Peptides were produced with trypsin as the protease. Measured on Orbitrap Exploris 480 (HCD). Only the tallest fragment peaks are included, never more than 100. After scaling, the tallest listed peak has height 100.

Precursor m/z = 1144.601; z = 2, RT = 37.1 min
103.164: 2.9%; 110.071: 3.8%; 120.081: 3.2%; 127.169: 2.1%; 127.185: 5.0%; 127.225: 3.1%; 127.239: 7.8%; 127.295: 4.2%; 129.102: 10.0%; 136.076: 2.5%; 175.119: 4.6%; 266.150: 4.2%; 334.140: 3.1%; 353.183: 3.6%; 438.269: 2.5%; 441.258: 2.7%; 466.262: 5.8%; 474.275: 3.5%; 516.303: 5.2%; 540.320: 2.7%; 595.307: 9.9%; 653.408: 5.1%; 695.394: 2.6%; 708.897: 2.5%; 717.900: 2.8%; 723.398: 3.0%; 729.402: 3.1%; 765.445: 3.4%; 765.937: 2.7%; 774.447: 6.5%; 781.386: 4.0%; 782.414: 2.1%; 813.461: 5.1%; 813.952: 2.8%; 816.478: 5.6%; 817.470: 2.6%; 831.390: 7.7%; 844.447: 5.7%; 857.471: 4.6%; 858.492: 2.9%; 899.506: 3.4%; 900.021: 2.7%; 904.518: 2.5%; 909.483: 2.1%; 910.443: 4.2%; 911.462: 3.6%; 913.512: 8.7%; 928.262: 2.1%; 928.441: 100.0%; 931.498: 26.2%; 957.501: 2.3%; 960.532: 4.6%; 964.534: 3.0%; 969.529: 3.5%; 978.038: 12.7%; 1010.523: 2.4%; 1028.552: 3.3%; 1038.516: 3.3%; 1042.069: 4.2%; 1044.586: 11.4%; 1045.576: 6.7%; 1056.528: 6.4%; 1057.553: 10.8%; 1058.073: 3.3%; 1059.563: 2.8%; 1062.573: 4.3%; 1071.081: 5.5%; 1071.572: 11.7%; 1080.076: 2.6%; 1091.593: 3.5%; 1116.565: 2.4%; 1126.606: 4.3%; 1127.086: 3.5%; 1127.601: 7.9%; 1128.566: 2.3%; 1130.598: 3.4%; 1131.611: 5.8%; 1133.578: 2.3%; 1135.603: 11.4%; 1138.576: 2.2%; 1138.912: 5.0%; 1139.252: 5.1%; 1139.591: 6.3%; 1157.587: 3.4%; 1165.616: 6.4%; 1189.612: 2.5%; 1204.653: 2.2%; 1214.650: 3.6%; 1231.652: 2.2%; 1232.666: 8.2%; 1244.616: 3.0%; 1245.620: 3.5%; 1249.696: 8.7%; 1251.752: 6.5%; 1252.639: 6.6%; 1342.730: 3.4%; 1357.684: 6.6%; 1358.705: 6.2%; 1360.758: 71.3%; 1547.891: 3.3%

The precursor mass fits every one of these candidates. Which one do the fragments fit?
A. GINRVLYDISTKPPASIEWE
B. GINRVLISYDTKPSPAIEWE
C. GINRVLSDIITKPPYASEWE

Answer: A

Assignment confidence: 99%
Peaks accounted for: 136.076 imm(Y); 266.150 int(PPA); 334.140 y2; 353.183 int(PPAS); 441.258 b4; 540.320 b5; 595.307 int(PPASIE); 653.408 b6; 729.402 b13++; 813.461 b15++; 816.478 b7; 831.390 y7; 904.518 b17-H2O++; 910.443 y8-H2O; 913.512 b17++; 928.441 y8; 931.498 b8; 969.529 b18-NH3++; 978.038 b18++; 1038.516 y9-H2O; 1044.586 b9; 1056.528 y9; 1059.563 y18++; 1062.573 b19-NH3++; 1071.081 b19++; 1131.611 b10; 1135.603 precursor-H2O++; 1139.591 y10-H2O; 1157.587 y10; 1214.650 b11-H2O; 1232.666 b11; 1244.616 y11; 1245.620 y11 isotope; 1342.730 b12-H2O; 1357.684 y12; 1360.758 b12